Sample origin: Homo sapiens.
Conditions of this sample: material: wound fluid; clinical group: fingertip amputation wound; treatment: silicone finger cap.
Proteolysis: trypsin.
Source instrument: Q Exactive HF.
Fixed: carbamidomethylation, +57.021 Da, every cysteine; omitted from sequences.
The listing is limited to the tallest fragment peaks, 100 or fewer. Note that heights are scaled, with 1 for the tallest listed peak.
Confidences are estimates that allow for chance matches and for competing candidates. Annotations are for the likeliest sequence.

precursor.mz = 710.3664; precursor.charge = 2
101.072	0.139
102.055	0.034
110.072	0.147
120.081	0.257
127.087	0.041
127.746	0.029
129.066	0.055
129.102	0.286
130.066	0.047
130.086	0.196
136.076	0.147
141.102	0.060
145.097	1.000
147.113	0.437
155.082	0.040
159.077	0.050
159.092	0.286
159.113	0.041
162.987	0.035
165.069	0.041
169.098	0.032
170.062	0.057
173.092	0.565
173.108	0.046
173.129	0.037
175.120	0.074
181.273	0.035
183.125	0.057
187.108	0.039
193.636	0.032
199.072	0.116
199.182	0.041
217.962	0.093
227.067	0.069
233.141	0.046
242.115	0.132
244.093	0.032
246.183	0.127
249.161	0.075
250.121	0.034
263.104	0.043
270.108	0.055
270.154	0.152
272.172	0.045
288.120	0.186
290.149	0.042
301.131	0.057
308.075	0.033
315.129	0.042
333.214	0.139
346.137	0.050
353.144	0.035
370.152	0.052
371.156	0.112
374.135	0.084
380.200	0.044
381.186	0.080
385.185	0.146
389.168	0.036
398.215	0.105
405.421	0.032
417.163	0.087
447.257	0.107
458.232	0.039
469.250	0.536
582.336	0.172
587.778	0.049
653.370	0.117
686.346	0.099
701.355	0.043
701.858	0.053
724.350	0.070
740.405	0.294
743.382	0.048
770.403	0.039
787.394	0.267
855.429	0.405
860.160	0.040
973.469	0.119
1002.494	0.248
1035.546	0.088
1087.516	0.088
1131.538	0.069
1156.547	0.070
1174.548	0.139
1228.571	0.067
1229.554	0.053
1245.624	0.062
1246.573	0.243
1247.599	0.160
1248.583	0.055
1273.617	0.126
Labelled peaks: y1 = 147.11; y2 = 246.18; y3 = 333.21; y4 = 447.26; y9 = 1035.55; b1 = 183.13; b2 = 270.15; b3 = 385.19; b6 = 686.35; b7 = 787.39; b8 = 973.47; b9 = 1087.52; b10 = 1174.55; b10++ = 587.78; b11 = 1273.62; y1-H2O = 129.10; y1-NH3 = 130.09; b10-H2O = 1156.55; a11 = 1245.62; parent-H2O++ = 701.36; parent-NH3++ = 701.86; imm(W) = 159.09
Sequence: [Delta:H(2)C(2)]-RSDTSLTWNSVK - favoured, 70%